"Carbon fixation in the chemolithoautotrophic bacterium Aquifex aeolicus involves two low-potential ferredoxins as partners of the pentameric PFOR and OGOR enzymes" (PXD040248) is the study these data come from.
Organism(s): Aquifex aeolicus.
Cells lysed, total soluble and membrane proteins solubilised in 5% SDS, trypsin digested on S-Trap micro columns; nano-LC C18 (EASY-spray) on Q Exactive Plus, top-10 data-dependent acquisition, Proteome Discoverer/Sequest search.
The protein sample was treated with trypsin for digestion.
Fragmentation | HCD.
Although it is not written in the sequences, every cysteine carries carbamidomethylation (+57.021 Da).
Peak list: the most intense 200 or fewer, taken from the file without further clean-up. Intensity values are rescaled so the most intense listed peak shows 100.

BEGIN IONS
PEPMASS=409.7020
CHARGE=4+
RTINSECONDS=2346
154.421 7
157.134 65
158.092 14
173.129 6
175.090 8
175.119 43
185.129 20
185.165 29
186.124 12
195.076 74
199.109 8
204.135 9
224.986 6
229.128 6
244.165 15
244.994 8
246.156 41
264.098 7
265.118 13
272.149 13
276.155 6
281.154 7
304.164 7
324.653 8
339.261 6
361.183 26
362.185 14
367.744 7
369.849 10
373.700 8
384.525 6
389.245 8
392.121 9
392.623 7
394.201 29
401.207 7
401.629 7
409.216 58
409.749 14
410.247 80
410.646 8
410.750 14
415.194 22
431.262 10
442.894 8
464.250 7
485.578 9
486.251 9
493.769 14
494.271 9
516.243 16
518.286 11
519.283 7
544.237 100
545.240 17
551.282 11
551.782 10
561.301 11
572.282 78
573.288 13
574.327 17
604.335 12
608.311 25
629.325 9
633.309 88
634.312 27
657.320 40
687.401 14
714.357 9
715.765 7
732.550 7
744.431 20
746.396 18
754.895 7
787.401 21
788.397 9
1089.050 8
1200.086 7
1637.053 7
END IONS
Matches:
1. YEEIDKAPEEKER, confident
Mods: none
Backbone bonds with an ion: 6 of 12
From protein: Elongation factor Tu (tufA, O66429)
Protein's organism: Aquifex aeolicus
Peak assignments: 158.092: y1-NH3; 175.119: y1; 265.118: a2; 272.149: y4-H2O²⁺; 281.154: y4²⁺; 304.164: y2; 394.201: y6²⁺; 493.769: y8²⁺; 494.271: y8²⁺ M+1; 551.282: y9²⁺; 551.782: y9²⁺ M+1; 561.301: y4; 787.401: y6; 788.397: y6 M+1
Apparently also in the isolation window: REEEIYYAR/3 at m/z 410.20, with 246.156: y2; 415.194: b3; 544.237: b4; 572.282: y4; 657.320: b5